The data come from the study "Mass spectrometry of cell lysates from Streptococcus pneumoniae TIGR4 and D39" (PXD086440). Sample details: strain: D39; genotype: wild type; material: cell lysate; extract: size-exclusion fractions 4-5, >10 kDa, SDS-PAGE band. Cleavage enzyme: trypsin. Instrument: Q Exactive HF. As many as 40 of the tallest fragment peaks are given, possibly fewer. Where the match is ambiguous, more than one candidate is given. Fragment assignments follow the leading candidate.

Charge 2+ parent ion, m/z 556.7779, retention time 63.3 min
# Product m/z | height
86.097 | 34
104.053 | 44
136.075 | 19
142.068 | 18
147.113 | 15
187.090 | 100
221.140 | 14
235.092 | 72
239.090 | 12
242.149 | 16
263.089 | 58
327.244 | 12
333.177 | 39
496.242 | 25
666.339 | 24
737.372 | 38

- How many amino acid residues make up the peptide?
  The peptide has 10 residues.

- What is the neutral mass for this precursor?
  1111.541 Da, i.e. (m/z − 1.00728) × 2.

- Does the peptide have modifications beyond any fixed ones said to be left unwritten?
  No, none.

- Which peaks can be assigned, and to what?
  - 147.11: y_1+
- 333.18: y_3+
- 496.24: y_4+
- 666.34: y_6+
- 263.09: b_2+
- 235.09: a_2+
- 242.15: int. IAG
- 86.10: immonium L/I
- 104.05: immonium M
- 136.08: immonium Y

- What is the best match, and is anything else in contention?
  MMIAGLYADK
ID confidence: very high